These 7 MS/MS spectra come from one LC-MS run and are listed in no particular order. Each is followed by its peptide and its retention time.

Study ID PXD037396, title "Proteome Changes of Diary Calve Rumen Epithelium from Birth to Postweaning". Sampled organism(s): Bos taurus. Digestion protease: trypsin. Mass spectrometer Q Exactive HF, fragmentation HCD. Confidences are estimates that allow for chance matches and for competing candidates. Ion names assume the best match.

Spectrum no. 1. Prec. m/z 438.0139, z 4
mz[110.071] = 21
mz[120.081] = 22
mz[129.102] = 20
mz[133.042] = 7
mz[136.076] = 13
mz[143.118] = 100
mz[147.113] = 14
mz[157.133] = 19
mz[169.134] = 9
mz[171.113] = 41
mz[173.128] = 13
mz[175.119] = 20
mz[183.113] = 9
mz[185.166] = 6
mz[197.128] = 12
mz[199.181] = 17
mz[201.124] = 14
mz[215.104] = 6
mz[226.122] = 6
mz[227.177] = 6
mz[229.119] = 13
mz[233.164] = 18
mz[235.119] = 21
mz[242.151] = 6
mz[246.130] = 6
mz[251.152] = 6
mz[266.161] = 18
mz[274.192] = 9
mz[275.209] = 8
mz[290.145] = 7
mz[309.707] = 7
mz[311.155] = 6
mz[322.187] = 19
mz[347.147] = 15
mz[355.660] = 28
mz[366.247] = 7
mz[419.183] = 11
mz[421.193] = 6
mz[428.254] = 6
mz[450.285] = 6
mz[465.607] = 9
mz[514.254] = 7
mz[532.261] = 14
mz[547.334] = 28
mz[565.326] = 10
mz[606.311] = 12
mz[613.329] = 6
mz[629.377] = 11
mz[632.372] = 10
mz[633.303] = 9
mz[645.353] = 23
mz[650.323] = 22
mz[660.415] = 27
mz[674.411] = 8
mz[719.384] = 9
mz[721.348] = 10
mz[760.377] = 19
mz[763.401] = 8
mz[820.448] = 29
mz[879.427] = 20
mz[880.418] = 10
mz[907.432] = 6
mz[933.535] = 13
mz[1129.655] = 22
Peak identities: {"y1 +K": 147.113, "y4 +FRP": 547.334, "y4^3": 183.113, "y5 +L": 660.415, "y6 +C(+57.02)": 820.448, "y7 +L": 933.535, "y9 +PV": 1129.655, "y9^2": 565.326, "y10^2 +K": 629.377, "y11^3 +H": 465.607, "b2 +AV": 171.113, "b3 +A": 242.151, "y1-18": 129.102, "a2": 143.118, "int(ALH)": 322.187, "int(C(+57.02)LF)": 421.193, "int(ALHK)": 450.285, "immonium H": 110.071, "immonium F": 120.081, "immonium C(cam)": 133.042}
Assignment: AVALHKPVLC(+57.02)LFRPK (0.99)
tR = 31.1 min

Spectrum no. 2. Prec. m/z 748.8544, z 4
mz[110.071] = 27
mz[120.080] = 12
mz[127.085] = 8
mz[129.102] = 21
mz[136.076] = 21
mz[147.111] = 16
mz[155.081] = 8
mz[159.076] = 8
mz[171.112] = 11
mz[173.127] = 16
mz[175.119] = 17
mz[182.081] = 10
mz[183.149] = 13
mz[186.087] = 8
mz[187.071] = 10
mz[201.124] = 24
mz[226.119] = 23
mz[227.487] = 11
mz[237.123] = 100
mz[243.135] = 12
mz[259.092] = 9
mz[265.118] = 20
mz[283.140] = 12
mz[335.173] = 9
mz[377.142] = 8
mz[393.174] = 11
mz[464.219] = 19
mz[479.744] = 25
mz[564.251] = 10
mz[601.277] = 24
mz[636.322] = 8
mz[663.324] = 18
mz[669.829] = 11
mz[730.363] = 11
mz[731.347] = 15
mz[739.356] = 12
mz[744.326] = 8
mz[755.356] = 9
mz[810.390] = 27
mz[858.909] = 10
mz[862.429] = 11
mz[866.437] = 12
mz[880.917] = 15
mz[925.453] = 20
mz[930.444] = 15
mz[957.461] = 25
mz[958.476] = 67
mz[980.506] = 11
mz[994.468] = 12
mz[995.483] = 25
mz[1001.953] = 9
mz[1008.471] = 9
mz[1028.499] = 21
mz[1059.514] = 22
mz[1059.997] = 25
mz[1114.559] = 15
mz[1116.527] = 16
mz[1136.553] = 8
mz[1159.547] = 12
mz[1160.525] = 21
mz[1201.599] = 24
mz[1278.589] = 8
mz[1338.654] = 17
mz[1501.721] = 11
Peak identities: {"y1 +K": 147.111, "y3 +GM": 335.173, "y4 +E": 464.219, "y5 +H": 601.277, "y8 +PIF": 958.476, "y8^2": 479.744, "y10 +GV": 1114.559, "y11 +S": 1201.599, "y12 +H": 1338.654, "y12^2": 669.829, "y13 +Y": 1501.721, "y15^2 +C(+57.02)V": 880.917, "y16^2 +V": 930.444, "y20^2": 1159.547, "b2 +TY": 265.118, "b3 +Q": 393.174, "y1-18": 129.102, "b7-18": 744.326, "a2": 237.123, "int(GP-28)": 127.085, "int(GP)": 155.081, "int(EG-28)": 159.076, "int(SL-28)": 173.127, "int(QG)": 186.087, "int(EG)": 187.071, "int(SL)": 201.124, "int(PQ)": 226.119, "int(LE)": 243.135, "int(EE)": 259.092, "int(QGP)": 283.140, "immonium H": 110.071, "immonium F": 120.080, "immonium Y": 136.076}
Assignment: TYQGPQSLEEVC(+57.02)VYHSGVPIFHEGMK (0.99)
tR = 44.8 min

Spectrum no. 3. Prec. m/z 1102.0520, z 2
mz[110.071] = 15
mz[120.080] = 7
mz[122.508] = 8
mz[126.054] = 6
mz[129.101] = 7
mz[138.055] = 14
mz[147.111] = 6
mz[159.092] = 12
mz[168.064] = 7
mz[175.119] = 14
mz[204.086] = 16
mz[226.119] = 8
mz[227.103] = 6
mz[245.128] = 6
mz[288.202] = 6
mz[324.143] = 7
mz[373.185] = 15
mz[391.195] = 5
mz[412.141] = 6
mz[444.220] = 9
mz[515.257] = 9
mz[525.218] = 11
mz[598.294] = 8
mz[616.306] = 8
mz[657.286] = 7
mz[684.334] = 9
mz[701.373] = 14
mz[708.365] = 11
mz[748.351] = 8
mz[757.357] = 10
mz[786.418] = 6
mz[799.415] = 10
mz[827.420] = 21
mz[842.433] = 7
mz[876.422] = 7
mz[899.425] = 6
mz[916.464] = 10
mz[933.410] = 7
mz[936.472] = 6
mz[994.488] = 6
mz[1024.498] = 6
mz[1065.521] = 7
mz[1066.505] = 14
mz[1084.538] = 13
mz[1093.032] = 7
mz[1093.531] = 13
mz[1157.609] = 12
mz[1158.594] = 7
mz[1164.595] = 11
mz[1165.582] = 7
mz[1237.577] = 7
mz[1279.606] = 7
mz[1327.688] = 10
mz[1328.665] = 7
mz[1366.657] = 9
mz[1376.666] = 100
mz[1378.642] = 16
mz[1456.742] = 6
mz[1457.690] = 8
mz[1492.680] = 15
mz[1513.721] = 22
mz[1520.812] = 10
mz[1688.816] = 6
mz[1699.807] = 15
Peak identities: {"y1 +R": 175.119, "y2 +L": 288.202, "y6": 708.365, "y8 +VE": 936.472, "y9 +E": 1065.521, "y10 +V": 1164.595, "y11 +D": 1279.606, "y12 +P": 1376.666, "y13 +H": 1513.721, "y13^2": 757.357, "b4": 391.195, "b7 +IWH": 827.420, "b12": 1366.657, "b13^2 +E": 748.351, "b15 +GF": 1699.807, "b4-18": 373.185, "a2": 129.101, "prec-18^2": 1093.032, "prec-17^2": 1093.531, "int(WH)": 324.143, "immonium H": 110.071, "immonium F": 120.080, "immonium W": 159.092}
Assignment: VGFSIWHPDVEVEGFSELR (0.90)
tR = 53.8 min

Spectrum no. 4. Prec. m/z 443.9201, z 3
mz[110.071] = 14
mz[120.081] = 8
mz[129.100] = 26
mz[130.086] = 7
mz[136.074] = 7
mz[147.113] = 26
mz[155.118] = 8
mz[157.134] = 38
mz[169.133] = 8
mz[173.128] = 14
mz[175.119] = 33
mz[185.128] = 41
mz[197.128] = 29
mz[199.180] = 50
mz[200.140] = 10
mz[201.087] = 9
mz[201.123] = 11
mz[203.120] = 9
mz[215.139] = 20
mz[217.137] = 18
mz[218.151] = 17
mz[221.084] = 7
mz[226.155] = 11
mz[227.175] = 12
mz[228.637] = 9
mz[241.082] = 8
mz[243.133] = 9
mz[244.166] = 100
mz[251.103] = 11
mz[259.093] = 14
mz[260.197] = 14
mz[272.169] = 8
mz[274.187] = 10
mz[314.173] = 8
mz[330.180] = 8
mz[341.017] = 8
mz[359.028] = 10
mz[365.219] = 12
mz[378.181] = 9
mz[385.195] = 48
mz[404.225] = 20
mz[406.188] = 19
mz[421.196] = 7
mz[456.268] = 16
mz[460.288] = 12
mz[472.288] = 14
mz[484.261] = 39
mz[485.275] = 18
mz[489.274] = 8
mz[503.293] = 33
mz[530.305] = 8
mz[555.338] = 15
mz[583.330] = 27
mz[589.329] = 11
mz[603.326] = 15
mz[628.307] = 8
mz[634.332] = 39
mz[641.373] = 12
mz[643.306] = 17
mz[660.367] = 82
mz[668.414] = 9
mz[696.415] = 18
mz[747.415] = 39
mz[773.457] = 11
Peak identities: {"y1 +R": 175.119, "y3 +TQ": 404.225, "y4 +V": 503.293, "y5 +M": 634.332, "y6 +L": 747.415, "y9^2 +NVV": 530.305, "b3 +RNN": 385.195, "b4 +V": 484.261, "b5 +V": 583.330, "b6 +L": 696.415, "a4": 456.268, "a5": 555.338}
Assignment: RNNVVLMVTQR (0.99)
tR = 25.1 min

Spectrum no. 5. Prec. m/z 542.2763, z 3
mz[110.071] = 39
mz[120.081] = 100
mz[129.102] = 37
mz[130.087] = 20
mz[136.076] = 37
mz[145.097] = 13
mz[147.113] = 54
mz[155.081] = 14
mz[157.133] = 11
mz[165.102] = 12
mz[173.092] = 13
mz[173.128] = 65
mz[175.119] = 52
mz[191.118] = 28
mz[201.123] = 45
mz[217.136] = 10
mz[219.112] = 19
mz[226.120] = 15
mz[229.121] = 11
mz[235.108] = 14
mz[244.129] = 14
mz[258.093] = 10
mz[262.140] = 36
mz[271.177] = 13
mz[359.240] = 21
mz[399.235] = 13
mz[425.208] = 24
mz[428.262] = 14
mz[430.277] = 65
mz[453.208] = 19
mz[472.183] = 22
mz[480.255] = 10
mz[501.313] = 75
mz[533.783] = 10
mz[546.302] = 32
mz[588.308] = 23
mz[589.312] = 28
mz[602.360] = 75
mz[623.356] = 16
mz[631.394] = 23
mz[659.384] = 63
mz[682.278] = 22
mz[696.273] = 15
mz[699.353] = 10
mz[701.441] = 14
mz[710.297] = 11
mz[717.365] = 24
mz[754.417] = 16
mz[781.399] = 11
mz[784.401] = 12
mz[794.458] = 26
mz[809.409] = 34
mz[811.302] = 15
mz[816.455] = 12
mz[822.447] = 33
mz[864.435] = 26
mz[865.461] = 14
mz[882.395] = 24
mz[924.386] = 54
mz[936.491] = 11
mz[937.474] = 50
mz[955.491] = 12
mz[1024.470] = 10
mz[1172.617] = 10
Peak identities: {"y1 +R": 175.119, "y3 +AL": 359.240, "y4 +A": 430.277, "y5 +A": 501.313, "y6 +T": 602.360, "y8 +DV": 816.455, "y11 +PC(+57.02)V": 1172.617, "b2 +LD": 229.121, "b4 +SH": 453.208, "b6 +PC(+57.02)": 710.297, "b8 +VD": 924.386, "y2-17": 271.177, "a2": 201.123, "int(TAA-18)": 226.120, "int(TAA)": 244.129, "int(PC(+57.02)VD)": 472.183, "immonium H": 110.071}
Assignment: LDSHPC(+57.02)VDVTAAALR (0.99)
tR = 30.4 min

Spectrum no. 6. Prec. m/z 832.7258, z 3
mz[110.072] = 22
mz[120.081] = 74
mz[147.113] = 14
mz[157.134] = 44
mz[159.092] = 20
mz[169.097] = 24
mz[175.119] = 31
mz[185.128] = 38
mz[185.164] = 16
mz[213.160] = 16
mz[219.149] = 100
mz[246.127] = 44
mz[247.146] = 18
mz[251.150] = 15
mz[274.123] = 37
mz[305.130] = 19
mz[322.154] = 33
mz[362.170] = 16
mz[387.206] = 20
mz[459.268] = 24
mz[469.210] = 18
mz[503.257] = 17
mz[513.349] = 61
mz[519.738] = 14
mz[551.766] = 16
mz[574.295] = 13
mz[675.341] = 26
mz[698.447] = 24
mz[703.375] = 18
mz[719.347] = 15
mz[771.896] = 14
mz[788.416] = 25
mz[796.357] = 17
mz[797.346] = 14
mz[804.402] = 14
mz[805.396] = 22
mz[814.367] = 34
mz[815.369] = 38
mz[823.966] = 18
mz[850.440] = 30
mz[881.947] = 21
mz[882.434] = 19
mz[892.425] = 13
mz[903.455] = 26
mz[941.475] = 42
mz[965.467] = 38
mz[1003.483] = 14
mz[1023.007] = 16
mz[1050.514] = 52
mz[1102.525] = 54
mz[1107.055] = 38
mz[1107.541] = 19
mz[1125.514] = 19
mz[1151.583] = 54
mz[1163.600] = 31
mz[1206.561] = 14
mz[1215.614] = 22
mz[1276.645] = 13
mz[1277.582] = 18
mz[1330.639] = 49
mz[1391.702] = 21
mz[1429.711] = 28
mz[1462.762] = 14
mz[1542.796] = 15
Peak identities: {"y1 +R": 175.119, "y5": 503.257, "y7 +SL": 703.375, "y8 +F": 850.440, "y9 +D": 965.467, "y10 +H": 1102.525, "y10^2": 551.766, "y11 +I": 1215.614, "y12 +D": 1330.639, "y13 +V": 1429.711, "y14 +L": 1542.796, "y14^2": 771.896, "y16^2 +GY": 881.947, "y18^2 +NE": 1003.483, "y20^2 +DE": 1125.514, "b2 +FV": 247.146, "b3 +D": 362.170, "a2": 219.149, "immonium H": 110.072, "immonium F": 120.081}
Assignment: FVDENEGYLVDIHDFSLGSSPR (0.99)
tR = 53.2 min

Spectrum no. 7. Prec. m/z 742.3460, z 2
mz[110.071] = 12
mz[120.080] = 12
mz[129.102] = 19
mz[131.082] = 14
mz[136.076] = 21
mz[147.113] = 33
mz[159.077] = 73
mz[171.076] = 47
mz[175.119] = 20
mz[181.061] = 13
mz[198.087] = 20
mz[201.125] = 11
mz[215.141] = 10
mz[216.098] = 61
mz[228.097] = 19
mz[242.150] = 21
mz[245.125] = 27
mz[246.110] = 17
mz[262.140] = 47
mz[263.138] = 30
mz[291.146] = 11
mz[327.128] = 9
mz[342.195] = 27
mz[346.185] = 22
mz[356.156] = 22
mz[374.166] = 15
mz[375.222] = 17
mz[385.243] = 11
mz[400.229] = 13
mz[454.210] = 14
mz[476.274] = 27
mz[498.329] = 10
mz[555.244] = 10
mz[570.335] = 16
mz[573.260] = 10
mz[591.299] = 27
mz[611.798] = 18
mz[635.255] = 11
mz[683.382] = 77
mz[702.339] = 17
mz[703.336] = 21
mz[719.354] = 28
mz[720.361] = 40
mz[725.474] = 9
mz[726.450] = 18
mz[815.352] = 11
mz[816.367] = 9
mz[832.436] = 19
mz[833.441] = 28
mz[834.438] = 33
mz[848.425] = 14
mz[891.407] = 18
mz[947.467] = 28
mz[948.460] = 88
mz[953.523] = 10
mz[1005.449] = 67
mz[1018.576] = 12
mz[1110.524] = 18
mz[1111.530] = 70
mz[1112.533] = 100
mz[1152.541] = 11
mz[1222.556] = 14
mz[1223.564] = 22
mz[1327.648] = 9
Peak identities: {"y1 +K": 147.113, "y2 +D": 262.140, "y3 +I": 375.222, "y4 +T": 476.274, "y5 +D": 591.299, "y6 +Q": 719.354, "y7 +I": 832.436, "y8 +D": 947.467, "y9 +Y": 1110.524, "b2 +TG": 159.077, "b3 +S": 246.110, "b4 +Q": 374.166, "b11": 1222.556, "y1-18": 129.102, "y6-17": 702.339, "b3-18": 228.097, "b4-18": 356.156, "a2": 131.082, "immonium Y": 136.076}
Assignment: TGSQYDIQDTIDK (0.99)
tR = 27.7 min